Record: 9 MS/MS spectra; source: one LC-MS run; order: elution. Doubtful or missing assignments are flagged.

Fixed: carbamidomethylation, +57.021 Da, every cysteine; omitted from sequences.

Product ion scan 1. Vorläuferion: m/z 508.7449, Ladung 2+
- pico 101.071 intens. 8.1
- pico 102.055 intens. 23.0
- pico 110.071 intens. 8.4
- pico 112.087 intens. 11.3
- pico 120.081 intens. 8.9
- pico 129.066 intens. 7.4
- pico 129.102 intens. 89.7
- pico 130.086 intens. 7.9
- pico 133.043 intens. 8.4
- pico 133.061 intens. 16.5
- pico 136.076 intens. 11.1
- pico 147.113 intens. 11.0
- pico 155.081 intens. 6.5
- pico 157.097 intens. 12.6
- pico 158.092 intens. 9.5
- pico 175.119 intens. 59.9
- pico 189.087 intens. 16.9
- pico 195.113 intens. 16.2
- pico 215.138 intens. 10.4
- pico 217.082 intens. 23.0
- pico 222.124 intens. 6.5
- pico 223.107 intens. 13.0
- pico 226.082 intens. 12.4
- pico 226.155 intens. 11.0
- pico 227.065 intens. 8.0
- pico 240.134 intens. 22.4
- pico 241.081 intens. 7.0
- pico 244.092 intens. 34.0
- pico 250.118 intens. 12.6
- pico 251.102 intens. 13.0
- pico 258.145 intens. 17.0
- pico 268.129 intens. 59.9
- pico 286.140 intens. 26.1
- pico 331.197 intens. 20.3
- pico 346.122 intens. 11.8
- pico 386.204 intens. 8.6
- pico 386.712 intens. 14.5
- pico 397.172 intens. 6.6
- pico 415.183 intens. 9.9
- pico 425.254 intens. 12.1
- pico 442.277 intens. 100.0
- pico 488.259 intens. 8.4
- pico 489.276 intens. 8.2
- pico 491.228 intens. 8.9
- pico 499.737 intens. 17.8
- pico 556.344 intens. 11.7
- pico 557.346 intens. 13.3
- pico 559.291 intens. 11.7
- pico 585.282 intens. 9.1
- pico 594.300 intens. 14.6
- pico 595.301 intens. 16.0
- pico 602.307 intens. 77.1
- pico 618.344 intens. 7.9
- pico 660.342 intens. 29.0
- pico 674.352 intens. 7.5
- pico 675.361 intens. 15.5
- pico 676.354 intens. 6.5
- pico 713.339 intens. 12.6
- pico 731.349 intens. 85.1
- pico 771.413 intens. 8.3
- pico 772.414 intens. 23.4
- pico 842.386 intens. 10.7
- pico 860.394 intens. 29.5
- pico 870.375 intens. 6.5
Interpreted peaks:
175.119 y1 +R
442.277 y4 +PAV
602.307 y5 +C
731.349 y6 +E
860.394 y7 +E
157.097 b1 +[Formyl]-K
286.140 b2 +E
415.183 b3 +E
158.092 y1-NH3
425.254 y4-NH3
585.282 y5-NH3
713.339 y6-H2O
268.129 b2-H2O
397.172 b3-H2O
129.102 a1
258.145 a2
499.737 precursor-H2O++
102.055 imm E
112.087 imm R-NH3
133.043 imm C(cam)
Suggested sequence: [Formyl]-KEECPAVR (confidence 85%)
Molecular formula: C41H69N13O15S
Residues whose order the peaks leave open: P5-V7

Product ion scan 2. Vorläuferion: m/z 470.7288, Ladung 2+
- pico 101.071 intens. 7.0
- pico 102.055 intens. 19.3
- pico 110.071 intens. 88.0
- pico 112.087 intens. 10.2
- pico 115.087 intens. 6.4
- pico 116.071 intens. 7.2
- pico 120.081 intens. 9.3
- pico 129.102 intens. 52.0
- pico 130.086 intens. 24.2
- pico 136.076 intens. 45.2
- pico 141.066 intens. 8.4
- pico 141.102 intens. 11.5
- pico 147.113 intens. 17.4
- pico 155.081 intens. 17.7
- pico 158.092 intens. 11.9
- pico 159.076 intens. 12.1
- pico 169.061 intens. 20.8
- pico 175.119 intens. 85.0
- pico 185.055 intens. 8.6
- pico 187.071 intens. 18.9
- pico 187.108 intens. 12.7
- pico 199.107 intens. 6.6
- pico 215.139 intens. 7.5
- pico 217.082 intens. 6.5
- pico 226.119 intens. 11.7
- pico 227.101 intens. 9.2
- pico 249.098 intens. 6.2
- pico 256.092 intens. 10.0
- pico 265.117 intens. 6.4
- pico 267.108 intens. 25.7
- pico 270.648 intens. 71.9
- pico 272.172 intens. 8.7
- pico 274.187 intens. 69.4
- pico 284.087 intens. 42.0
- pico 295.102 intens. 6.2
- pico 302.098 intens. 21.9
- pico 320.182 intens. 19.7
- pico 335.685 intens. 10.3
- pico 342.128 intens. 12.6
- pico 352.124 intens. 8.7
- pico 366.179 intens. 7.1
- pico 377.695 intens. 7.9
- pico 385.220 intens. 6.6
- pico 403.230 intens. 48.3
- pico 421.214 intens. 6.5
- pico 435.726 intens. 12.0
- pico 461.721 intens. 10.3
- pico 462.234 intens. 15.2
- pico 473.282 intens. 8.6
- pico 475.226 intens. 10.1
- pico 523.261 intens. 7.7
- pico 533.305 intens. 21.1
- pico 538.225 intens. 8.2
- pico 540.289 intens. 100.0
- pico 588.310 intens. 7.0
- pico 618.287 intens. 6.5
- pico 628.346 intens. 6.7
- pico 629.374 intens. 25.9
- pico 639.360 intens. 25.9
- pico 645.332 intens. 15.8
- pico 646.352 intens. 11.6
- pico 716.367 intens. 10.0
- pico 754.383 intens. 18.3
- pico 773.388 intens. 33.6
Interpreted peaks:
175.119 y1 +R
274.187 y2 +V
403.230 y3 +E
540.289 y4 +H
270.648 y4++
639.360 y5 +V
320.182 y5++
754.383 y6 +D
377.695 y6++
421.214 y7++ +S
187.071 b2 +[Formyl]-AS
302.098 b3 +D
538.225 b5 +VH
158.092 y1-NH3
385.220 y3-H2O
523.261 y4-NH3
169.061 b2-H2O
284.087 b3-H2O
159.076 a2
461.721 precursor-H2O++
249.098 internal HE-H2O
267.108 internal HE
366.179 internal VHE
102.055 imm E
110.071 imm H
112.087 imm R-NH3
Suggested sequence: [Formyl]-ASDVHEVR (confidence 90%)
Molecular formula: C38H61N13O15
Residues whose order the peaks leave open: none

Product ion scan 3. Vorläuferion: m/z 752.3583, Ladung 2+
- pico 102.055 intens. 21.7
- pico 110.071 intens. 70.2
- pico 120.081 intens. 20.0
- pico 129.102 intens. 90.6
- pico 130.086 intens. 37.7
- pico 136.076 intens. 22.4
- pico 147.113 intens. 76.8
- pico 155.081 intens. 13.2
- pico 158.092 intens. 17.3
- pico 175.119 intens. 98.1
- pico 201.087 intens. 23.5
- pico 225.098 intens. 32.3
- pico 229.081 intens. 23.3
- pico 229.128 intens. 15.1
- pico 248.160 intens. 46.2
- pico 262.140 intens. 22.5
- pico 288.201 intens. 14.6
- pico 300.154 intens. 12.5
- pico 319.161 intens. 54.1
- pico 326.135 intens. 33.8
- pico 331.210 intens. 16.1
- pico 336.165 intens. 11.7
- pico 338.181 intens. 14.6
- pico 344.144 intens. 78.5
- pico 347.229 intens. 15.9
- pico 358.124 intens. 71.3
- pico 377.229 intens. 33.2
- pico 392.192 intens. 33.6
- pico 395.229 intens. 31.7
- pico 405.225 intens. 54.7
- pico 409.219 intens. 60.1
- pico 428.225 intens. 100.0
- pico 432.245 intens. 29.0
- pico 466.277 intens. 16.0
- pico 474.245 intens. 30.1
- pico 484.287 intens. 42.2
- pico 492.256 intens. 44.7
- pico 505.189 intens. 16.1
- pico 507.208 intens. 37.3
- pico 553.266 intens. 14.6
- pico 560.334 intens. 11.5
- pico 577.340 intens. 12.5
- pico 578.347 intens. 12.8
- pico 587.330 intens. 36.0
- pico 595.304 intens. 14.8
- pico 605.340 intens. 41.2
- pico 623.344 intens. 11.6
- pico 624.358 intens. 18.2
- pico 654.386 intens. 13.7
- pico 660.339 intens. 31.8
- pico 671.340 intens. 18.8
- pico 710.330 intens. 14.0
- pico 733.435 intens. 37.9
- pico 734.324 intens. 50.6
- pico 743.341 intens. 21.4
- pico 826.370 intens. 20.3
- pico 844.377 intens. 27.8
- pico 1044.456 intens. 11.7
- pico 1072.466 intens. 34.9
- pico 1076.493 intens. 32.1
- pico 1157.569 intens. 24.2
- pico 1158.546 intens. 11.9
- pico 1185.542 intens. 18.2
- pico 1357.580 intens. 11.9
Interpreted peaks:
147.113 y1 +K
262.140 y2 +D
319.161 y3 +G
432.245 y4 +I
660.339 y6 +PM
1076.493 y10
428.225 b4
844.377 b8
1072.466 b10 +PM
129.102 y1-H2O
130.086 y1-NH3
826.370 b8-H2O
102.055 imm E
Suggested sequence: RVGN[Deamidated]GEETPMIGDK (confidence 90%)
Molecular formula: C61H102N18O24S
Residues whose order the peaks leave open: R1-N4, G5-T8, P9-M10

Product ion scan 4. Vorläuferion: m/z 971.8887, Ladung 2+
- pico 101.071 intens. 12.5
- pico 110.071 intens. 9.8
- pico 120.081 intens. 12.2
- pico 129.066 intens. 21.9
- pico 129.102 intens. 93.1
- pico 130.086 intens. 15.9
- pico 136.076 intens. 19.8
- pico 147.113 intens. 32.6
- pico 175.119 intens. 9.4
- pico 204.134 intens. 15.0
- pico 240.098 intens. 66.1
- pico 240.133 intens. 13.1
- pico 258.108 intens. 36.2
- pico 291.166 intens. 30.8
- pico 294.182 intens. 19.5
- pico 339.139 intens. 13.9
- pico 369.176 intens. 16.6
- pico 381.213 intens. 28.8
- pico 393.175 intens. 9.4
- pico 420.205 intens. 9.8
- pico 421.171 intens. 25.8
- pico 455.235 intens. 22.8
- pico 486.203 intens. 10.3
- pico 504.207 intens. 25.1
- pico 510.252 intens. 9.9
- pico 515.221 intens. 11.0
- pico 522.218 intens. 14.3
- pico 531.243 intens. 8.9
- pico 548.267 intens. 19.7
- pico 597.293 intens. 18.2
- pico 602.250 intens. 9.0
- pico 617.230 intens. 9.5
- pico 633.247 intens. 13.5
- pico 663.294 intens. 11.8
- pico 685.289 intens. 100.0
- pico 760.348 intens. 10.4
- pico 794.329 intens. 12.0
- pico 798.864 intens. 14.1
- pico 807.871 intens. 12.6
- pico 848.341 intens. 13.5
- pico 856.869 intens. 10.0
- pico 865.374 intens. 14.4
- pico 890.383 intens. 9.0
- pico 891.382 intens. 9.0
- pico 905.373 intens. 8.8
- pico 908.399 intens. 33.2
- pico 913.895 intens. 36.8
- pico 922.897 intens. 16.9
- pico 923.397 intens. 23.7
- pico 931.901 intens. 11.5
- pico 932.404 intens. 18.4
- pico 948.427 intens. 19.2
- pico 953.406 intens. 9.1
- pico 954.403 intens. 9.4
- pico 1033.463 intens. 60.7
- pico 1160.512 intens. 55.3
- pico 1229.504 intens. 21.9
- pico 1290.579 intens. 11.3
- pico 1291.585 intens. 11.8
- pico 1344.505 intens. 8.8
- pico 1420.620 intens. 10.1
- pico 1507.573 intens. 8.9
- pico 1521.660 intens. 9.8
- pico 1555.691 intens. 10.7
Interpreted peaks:
147.113 y1 +K
294.182 y2 +F
381.213 y3 +S
510.252 y4 +E
597.293 y5 +S
760.348 y6 +Y
948.427 y8 +ST
1160.512 y10 +PD
856.869 y14++
515.221 b4
602.250 b5 +S
129.102 y1-H2O
130.086 y1-NH3
807.871 y14-H3PO4++
848.341 y14-NH3++
865.374 y15-H3PO4++
905.373 y15-H2O++
685.289 b6-H3PO4
922.897 precursor-H3PO4++
101.071 imm Q
120.081 imm F
136.076 imm Y
923.397 precursor-H3PO4++ 13C
Suggested sequence: DDQRST[Phospho]PDSTYSESFK (confidence 95%)
Molecular formula: C77H116N21O36P
Residues whose order the peaks leave open: Q3-R4, P7-D8, S9-T10

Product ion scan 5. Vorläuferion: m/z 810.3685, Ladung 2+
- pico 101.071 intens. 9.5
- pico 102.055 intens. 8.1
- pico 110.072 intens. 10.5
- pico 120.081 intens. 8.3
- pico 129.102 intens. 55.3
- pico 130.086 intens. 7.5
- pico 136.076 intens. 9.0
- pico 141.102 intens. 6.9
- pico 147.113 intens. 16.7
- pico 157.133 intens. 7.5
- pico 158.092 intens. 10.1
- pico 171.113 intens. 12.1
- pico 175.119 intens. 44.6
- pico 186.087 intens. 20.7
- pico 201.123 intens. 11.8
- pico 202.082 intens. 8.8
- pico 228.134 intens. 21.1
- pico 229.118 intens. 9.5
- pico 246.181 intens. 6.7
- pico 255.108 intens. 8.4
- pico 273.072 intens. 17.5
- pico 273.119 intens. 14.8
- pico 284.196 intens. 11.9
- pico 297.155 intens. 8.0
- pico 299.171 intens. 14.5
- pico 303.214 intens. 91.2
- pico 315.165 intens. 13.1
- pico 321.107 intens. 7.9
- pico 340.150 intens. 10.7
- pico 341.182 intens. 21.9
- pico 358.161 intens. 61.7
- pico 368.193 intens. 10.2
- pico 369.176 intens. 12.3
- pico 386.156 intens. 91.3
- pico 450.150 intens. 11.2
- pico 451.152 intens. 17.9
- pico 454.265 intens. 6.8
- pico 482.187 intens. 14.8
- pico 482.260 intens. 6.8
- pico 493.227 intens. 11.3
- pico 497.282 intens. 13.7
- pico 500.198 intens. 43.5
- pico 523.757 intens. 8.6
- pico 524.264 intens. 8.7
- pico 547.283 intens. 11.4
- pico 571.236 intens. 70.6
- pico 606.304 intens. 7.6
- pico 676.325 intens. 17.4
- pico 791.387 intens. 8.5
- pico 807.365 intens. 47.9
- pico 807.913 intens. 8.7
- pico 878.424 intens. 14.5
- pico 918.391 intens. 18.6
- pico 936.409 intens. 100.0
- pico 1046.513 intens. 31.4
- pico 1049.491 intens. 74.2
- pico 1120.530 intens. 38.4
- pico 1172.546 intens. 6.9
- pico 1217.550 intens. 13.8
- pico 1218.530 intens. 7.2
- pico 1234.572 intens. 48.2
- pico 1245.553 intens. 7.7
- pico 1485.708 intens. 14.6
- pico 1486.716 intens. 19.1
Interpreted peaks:
175.119 y1 +R
303.214 y2 +K
547.283 y4 +ED
676.325 y5 +E
807.365 y6 +M
936.409 y7 +E
1049.491 y8 +I
1120.530 y9 +A
1234.572 y10 +N
273.072 b2 +[Formyl]-ED
386.156 b3 +I
500.198 b4 +N
571.236 b5 +A
158.092 y1-NH3
918.391 y7-H2O
1217.550 y10-NH3
482.187 b4-H2O
358.161 a3
186.087 internal NA
201.123 internal DI-CO
228.134 internal IN
229.118 internal DI
299.171 internal INA
102.055 imm E
Suggested sequence: [Formyl]-EDINAIEMEEDKR (confidence 90%)
Molecular formula: C65H106N18O28S
Residues whose order the peaks leave open: E1-D2, E10-D11

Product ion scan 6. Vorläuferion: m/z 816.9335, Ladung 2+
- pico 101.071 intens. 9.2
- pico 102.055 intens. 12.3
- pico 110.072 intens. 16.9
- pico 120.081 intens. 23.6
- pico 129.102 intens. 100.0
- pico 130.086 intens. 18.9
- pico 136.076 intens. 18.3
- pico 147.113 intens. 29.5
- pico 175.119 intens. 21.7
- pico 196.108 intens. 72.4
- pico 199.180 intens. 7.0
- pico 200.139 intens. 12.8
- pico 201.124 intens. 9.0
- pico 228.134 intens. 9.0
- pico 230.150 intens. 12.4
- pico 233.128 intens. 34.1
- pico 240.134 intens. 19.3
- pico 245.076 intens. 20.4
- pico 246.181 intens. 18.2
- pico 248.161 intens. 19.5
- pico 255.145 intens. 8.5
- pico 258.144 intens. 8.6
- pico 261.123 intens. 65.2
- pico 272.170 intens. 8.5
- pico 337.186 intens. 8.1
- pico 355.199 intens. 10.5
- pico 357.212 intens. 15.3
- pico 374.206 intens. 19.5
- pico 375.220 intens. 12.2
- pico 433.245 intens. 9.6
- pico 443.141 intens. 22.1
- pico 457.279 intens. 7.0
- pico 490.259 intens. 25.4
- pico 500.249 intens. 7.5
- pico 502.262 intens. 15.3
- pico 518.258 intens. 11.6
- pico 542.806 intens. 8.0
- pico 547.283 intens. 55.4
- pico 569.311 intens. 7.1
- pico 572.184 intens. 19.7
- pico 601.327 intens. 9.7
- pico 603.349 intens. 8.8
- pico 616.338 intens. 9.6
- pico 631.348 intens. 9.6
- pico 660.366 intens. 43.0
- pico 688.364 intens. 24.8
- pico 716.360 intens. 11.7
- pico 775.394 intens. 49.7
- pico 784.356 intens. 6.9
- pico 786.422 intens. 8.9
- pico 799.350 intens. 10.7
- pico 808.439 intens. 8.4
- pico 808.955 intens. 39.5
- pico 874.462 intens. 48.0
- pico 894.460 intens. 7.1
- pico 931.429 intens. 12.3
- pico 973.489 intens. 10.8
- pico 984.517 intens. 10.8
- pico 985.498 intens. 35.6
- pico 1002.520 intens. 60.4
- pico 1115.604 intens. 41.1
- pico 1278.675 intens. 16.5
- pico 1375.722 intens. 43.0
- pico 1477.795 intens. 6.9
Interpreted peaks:
147.113 y1 +K
248.161 y2 +T
490.259 y5 +GGQ
547.283 y6 +G
660.366 y7 +I
775.394 y8 +D
874.462 y9 +V
1002.520 y10 +Q
1115.604 y11 +I
1278.675 y12 +Y
1375.722 y13 +P
688.364 y13++
258.144 b2 +[Formyl]-TK
355.199 b3 +P
518.258 b4 +Y
631.348 b5 +I
129.102 y1-H2O
130.086 y1-NH3
984.517 y10-H2O
985.498 y10-NH3
240.134 b2-H2O
337.186 b3-H2O
500.249 b4-H2O
102.055 a1
230.150 a2
603.349 a5
200.139 internal QV-CO
228.134 internal QV
233.128 internal PY-CO
261.123 internal PY
374.206 internal PYI
502.262 internal PYIQ
716.360 internal PYIQVD
101.071 imm Q
136.076 imm Y
Suggested sequence: [Formyl]-TKPYIQVDIGGGQTK (confidence 70%); or TK[Formyl]PYIQVDIGGGQTK (confidence 20%)
Localization is not certain.

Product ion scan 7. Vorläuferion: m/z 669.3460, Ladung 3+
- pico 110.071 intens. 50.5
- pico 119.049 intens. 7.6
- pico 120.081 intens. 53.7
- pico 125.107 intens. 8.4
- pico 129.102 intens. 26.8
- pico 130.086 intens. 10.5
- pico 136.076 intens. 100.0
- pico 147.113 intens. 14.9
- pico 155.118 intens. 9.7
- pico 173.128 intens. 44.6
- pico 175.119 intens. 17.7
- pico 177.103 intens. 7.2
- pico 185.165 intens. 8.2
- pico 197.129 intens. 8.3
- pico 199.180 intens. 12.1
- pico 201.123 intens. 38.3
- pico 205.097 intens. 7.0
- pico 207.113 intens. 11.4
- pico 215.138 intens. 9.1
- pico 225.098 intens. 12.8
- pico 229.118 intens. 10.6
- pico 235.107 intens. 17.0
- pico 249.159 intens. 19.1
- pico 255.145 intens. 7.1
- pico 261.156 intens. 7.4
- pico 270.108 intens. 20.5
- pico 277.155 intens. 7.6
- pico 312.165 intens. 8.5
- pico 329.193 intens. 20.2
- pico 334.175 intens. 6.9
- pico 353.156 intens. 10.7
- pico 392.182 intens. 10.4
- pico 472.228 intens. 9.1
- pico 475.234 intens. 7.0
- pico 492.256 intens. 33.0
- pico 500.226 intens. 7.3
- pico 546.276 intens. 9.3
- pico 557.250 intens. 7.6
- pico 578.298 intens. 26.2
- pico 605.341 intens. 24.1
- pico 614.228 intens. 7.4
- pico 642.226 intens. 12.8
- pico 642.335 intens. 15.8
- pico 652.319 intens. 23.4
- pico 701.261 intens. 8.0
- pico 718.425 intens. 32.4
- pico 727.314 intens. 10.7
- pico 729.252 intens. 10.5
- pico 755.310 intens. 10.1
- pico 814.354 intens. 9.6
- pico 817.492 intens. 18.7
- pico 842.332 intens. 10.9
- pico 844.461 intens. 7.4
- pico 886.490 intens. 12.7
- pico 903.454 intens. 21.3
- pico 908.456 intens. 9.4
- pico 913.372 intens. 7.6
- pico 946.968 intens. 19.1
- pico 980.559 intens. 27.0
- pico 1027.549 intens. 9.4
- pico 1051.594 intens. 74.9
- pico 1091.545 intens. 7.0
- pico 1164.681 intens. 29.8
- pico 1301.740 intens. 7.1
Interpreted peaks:
175.119 y1 +R
329.193 y3 +GP
492.256 y4 +Y
605.341 y5 +L
718.425 y6 +L
817.492 y7 +V
980.559 y8 +Y
1051.594 y9 +A
1164.681 y10 +I
1301.740 y11 +H
903.454 y16++
946.968 y17++ +S
201.123 b2 +LS
255.145 y2-NH3
312.165 y3-NH3
475.234 y4-NH3
173.128 a2
207.113 internal AY-CO
235.107 internal AY
249.159 internal LY-CO
277.155 internal LY
334.175 internal AYV
110.071 imm H
136.076 imm Y
Suggested sequence: LSGGGDW[Dioxidation]HIAYVLLYGPR (confidence 85%)
Molecular formula: C93H136N24O26
Residues whose order the peaks leave open: G3-W7, G16-P17

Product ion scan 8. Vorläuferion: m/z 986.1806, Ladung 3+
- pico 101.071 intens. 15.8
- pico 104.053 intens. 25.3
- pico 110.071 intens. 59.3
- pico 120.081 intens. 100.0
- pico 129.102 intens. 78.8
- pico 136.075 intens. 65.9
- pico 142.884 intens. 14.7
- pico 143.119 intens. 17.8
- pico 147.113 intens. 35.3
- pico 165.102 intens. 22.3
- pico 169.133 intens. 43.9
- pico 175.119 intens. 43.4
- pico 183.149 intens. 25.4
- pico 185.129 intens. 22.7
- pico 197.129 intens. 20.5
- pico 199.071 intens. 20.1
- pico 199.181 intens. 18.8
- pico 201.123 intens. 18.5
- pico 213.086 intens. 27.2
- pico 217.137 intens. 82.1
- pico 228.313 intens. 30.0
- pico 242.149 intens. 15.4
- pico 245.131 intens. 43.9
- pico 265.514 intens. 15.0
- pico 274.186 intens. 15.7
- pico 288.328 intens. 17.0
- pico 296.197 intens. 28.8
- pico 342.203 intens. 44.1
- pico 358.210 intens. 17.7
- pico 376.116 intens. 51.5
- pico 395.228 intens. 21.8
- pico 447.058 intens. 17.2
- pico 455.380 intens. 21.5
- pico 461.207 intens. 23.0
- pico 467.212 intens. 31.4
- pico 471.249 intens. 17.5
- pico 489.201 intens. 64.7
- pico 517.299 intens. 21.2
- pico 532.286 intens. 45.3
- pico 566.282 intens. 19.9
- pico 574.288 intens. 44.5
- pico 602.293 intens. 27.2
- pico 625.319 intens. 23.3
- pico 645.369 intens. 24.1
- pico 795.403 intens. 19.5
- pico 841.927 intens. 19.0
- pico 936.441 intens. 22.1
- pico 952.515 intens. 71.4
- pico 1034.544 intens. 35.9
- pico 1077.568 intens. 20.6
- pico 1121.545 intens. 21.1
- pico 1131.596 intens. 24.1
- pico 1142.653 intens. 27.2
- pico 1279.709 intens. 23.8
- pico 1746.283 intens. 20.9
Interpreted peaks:
147.113 y1 +K
395.228 y3 +FT
532.286 y4 +H
645.369 y5 +I
1142.653 y10
1279.709 y11 +H
952.515 y17++
1077.568 y19++ +SY
245.131 b2 +IM
489.201 b4 +ED
129.102 y1-H2O
217.137 a2
461.207 a4
185.129 internal LA
201.123 internal LS
213.086 internal PD
342.203 internal DLL
376.116 internal MED
625.319 internal PDLAEV
104.053 imm M
110.071 imm H
120.081 imm F
136.075 imm Y
Suggested sequence: IMEDLLSSYPDLAEVHALEALIHFTK selected as M+1 (confidence 90%)
Molecular formula: C135H211N31O41S
Residues whose order the peaks leave open: I1-M2, E3-D4, L5-S7, S8-Y9, P10-V15, A17-L21, F24-T25

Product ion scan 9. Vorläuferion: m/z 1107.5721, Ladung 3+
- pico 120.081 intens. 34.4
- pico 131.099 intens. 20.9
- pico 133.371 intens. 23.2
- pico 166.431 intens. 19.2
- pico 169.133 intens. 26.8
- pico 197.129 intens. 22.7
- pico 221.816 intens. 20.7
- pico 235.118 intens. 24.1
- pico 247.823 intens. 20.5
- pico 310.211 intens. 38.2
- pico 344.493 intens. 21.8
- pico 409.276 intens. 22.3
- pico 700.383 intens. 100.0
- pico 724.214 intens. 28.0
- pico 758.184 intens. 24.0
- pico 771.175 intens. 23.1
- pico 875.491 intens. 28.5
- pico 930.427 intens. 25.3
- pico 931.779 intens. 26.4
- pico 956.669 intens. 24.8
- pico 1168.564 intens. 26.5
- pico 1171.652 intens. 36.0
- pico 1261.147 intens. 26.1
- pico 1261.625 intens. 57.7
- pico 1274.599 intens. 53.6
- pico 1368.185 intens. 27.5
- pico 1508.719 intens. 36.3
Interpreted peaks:
1274.599 y11
1508.719 y13 +PH
1168.564 y22++
700.383 b7
310.211 internal PVL
120.081 imm F
Suggested sequence: MTGTPVLVALGDFLGGPLAPHPYQGEPPSMLR selected as M+2 (confidence 60%)

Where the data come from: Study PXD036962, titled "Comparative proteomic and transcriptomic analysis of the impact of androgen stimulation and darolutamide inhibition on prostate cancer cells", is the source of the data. Source organism: Homo sapiens. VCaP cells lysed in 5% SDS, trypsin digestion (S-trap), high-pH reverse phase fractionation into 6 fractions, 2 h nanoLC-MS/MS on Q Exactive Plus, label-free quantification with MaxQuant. Conditions of this sample: strain: VCaP; material: prostate cancer cell line. Proteolytic enzyme: trypsin. Spectra from Q Exactive Plus, fragmentation method HCD.